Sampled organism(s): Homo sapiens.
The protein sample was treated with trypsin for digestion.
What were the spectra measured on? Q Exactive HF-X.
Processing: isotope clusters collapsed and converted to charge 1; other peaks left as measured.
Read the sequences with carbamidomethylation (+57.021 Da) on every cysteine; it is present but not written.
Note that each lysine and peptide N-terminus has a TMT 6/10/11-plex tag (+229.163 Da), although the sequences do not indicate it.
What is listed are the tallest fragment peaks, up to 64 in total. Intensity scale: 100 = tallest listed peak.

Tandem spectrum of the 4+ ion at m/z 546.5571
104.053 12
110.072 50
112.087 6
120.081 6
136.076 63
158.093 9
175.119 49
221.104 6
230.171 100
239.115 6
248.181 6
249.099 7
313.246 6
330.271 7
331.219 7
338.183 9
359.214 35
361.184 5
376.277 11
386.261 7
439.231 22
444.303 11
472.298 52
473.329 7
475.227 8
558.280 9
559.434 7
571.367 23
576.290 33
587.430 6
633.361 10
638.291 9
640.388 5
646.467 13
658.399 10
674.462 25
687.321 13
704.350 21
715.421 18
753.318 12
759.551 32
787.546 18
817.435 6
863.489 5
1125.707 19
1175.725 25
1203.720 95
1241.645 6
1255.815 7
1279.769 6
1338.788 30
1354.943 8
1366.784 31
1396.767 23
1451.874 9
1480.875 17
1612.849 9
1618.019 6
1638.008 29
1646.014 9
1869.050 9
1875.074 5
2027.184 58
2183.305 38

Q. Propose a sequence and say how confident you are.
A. EIVSGMKYIQHTYR (firm, 99%)

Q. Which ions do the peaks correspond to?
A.
175.119: y1
338.183: y2
439.231: y3
576.290: y4
704.350: y5
817.435: y6
1612.849: y11
359.214: b1
472.298: b2
571.367: b3
658.399: b4
715.421: b5
1203.720: b7
1366.784: b8
158.093: y1-17
558.280: y4-18
687.321: y5-17
640.388: b4-18
331.219: a1
444.303: a2
1175.725: a7
1338.788: a8
221.104: int. HT-18
239.115: int. HT
633.361: int. SGMK
104.053: imm. M
110.072: imm. H
112.087: imm. R-17
136.076: imm. Y
230.171: cleaved tag

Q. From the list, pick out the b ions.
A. b1, b2, b3, b4, b5, b7 and b8.

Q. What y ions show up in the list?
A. y1, y2, y3, y4, y5, y6 and y11.

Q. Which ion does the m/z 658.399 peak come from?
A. Peak at m/z 658.399, assigned b4: the first 4 residues (EIVS), charge 1+.

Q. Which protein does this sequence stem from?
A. Rho GDP-dissociation inhibitor 1 (ARHGDIA, P52565), residues 121 to 134.